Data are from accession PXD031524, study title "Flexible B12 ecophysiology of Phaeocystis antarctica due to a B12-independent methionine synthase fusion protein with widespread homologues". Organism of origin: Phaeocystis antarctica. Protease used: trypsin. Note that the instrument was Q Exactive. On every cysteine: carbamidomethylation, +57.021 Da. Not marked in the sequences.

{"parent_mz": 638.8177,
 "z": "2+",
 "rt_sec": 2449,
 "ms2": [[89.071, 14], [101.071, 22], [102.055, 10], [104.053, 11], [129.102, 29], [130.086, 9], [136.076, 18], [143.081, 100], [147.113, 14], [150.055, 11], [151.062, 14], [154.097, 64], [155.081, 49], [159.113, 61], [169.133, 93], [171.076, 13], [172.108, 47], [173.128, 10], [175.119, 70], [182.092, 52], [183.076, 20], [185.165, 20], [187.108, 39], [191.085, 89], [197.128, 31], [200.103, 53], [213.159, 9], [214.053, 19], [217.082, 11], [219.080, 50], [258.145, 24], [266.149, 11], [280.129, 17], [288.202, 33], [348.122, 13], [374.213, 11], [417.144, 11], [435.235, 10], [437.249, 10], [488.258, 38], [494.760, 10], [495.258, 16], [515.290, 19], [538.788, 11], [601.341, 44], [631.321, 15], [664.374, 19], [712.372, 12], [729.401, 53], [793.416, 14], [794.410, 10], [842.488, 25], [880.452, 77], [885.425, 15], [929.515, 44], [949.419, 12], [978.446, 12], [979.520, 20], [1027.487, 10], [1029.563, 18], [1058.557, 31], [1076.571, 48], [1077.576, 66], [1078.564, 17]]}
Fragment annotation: 175.119 y1+ | 374.213 y3+ | 488.258 y4+ | 601.341 y5+ | 729.401 y6+ | 842.488 y7+ | 929.515 y8+ | 1058.557 y9+ | 219.080 b2+ | 348.122 b3+ | 712.372 y6-NH3+ | 417.144 b4-H2O+ | 191.085 a2+ | 101.071 immonium Q | 102.055 immonium E | 104.053 immonium M
Likeliest peptide: SMESLQLNAQR
P(correct): 99%
Calculated mass: 1275.6241 Da
Error: -2.6 ppm
Protein match: 60S ribosomal protein L13 (PANT1444_LOCUS20532, A0A7S0I4P0)
Organism: Phaeocystis antarctica
Measured neutral mass: 1275.621 Da